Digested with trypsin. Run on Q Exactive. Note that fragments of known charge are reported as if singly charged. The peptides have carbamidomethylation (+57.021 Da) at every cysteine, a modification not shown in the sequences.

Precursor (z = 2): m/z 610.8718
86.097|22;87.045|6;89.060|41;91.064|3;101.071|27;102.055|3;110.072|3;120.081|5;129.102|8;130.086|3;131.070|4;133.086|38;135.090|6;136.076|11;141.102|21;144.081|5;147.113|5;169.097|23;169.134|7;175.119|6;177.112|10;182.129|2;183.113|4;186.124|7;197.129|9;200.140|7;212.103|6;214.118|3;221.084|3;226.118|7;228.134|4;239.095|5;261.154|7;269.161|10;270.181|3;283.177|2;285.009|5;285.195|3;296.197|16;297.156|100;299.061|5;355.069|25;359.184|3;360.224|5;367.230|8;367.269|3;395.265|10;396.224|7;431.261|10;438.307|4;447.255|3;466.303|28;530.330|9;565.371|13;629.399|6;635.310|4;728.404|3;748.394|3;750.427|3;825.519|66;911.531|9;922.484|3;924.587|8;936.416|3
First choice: [Delta:H(2)C(2)]-AAQVPVVVAVNK [85%]
Monoisotopic mass: 1219.7289 Da; Precursor mass error: +0.2 ppm; Explained intensity: 55%; Cleavages seen: 9 of 11; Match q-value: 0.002
Fragment matches:
immonium Q 101.07
y_1-H2O 129.10
y_1-NH3 130.09
a_2 141.10
y_1 147.11
b_2 169.10
y_2 261.15
a_3 269.16
internal VVA 270.18
internal VPV 296.20
b_3 297.16
y_3 360.22
internal VPVV 395.27
b_4 396.22
y_4 431.26
internal PVVVA 466.30
y_5 530.33
internal PVVVAV 565.37
y_6 629.40
y_8 825.52
y_9 924.59